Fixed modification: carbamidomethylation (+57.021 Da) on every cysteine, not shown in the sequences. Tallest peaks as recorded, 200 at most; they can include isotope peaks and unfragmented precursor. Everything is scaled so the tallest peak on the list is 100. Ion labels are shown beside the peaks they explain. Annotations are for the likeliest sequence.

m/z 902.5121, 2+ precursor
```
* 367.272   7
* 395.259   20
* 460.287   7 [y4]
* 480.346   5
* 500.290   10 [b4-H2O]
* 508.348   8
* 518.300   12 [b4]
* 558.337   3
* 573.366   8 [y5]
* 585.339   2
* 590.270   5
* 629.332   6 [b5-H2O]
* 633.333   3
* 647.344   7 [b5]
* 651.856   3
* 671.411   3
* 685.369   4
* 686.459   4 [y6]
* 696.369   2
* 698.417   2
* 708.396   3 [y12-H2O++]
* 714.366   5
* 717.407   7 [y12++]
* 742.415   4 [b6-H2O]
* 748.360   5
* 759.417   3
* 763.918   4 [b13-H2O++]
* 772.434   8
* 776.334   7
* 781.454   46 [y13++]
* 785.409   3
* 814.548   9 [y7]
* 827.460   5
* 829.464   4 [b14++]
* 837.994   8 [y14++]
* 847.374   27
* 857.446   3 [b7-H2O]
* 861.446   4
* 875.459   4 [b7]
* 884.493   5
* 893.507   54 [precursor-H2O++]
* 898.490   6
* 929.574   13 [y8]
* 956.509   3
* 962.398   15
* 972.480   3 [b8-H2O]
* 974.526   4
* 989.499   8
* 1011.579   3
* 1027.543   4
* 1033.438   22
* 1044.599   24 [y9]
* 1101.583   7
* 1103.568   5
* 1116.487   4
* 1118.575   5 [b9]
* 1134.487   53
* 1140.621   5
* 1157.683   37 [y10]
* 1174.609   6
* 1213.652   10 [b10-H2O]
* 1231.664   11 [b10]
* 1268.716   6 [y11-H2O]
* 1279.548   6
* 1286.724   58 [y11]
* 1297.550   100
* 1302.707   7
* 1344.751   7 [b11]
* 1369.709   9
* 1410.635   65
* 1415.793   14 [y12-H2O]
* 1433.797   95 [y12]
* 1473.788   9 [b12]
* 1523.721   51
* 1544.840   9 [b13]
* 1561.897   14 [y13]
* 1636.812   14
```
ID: EIKFELDDKILEALK
Reliability: 99%
PTMs: none
Elemental formula: C83H138N18O26
Calculated mass: 1803.0030 Da
Mass error: +3.7 ppm
Explained intensity: 49%
Bonds covered: 14 of 14
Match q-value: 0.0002
Order taken from the database: none

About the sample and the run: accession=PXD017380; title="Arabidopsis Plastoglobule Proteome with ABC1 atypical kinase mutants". Sample origin: Arabidopsis thaliana. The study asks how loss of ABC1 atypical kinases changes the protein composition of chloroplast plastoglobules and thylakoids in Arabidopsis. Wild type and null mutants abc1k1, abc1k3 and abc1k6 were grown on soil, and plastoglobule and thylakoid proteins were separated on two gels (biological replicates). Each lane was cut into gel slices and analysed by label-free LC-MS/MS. Sample conditions: strain: Col-0; time: 2.5 weeks growth; medium: soil, 16 hour photoperiod. Digestion: trypsin. The instrument was Q Exactive.